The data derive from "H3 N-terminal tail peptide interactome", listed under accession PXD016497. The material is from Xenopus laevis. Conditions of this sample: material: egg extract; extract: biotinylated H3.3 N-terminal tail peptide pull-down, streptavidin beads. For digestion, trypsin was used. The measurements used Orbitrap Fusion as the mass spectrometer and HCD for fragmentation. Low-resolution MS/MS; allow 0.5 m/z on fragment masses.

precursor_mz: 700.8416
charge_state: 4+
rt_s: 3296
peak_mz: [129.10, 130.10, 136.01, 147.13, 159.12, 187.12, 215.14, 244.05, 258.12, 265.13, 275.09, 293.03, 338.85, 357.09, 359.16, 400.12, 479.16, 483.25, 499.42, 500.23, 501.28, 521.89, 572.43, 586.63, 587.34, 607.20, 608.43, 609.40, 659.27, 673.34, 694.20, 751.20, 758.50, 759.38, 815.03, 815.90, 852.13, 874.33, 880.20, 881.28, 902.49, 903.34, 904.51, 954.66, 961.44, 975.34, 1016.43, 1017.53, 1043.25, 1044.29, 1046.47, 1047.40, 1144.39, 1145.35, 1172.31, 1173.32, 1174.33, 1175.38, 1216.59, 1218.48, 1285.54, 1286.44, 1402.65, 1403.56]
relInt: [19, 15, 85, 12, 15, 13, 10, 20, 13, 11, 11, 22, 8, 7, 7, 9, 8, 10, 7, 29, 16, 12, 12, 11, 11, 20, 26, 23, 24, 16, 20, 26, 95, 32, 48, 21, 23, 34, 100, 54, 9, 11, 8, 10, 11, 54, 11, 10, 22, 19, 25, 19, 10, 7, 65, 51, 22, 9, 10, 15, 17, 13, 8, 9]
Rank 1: RTGYESGEYEILGEGIGMKETPQQK [near certain]
Modifications: none
Precursor error: -0.4 ppm
Intensity explained: 58%
Cleavages seen: 15 of 24
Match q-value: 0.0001
Order not fixed by the main ion series: R1-T2, G3-E5, G15-I16, G17-T21, P22-Q23
Peak identities:
136.01,imm. Y
147.13,y1
258.12,b2
275.09,y2
500.23,y4
586.63,b10++ or y16+++
607.20,b5
673.34,y12++
694.20,b6
751.20,b7
758.50,y14++
815.03,y15++
880.20,b8
881.28,b8 13C
961.44,y17++
1016.43,y18-H2O++
1043.25,b9
1046.47,y9
1047.40,y9 13C
1144.39,a10
1172.31,b10
1173.32,b10 13C
1216.59,y11
1285.54,b11
1286.44,b11 13C
1402.65,y13
1403.56,y13 13C